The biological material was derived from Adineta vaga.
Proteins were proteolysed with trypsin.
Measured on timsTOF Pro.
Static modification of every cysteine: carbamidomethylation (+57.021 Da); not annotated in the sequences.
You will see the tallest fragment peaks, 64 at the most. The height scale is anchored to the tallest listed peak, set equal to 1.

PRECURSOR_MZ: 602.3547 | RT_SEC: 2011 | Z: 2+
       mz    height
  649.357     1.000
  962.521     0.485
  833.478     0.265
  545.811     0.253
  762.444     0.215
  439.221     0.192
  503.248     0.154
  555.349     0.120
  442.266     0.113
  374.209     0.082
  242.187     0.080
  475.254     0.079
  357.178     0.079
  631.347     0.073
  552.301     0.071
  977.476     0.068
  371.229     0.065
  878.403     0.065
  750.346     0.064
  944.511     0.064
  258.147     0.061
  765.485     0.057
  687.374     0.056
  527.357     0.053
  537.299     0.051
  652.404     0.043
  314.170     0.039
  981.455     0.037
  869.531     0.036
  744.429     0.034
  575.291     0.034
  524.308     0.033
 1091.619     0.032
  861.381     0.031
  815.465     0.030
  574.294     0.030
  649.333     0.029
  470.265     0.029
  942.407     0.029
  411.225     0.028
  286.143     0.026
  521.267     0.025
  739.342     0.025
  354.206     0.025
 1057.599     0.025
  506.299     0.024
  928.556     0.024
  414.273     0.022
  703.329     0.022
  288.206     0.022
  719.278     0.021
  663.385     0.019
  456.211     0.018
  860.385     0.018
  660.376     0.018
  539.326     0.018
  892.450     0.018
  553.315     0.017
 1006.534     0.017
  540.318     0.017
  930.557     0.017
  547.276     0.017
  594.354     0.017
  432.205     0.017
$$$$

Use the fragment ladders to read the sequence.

Precursor: m/z 602.3547; charge: 2+; neutral mass: 1202.695 Da.

y series, C-terminal residue first, counted from water plus a proton (19.018):
y? 439.221: +420.203 = unidentified residues
y? 552.301: +113.080 = L/I
y? 649.357: +97.056 = P
y? 762.444: +113.087 = L/I
y? 833.478: +71.034 = A
y? 962.521: +129.043 = E
Interval from the last y ion to the full peptide (MH+): 241.18 = possibly K + L/I (order not shown)

b-ion ladder, read starting at the N-terminus, from a single proton (1.007):
b2 242.187: +241.180 = possibly K + L/I (order not shown)
b3 371.229: +129.042 = E
b4 442.266: +71.037 = A
b5 555.349: +113.083 = L/I
b6 652.404: +97.055 = P
b7 765.485: +113.081 = L/I
b8 928.556: +163.071 = Y
b9 1057.599: +129.043 = E
MH+ - H2O - last b ion: 128.09 = K

These steps get as far as [gap 241.180]EALPLYEK, leaving the gaps open. Each L may be isoleucine.

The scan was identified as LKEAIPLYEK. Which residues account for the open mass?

241.180: LK, 241.179 by calculation
Peptide mass: 1202.691 Da (calculated).

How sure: 0.99
Matched peaks:
b2+ 242.187
y2-H2O+ 258.147
internal EAI 314.170
b3-NH3+ 354.206
b3+ 371.229
internal PLY 374.209
internal EAIP 411.225
a4+ 414.273
y3+ 439.221
b4+ 442.266
internal PLYE 503.248
a5+ 527.357
y9-NH3++ 537.299
y9++ 545.811
y4+ 552.301
b5+ 555.349
y5-H2O+ 631.347
y5+ 649.357
b6+ 652.404
y6-H2O+ 744.429
y6+ 762.444
b7+ 765.485
y7-H2O+ 815.465
y7+ 833.478
b8+ 928.556
y8-H2O+ 944.511
y8+ 962.521
b9+ 1057.599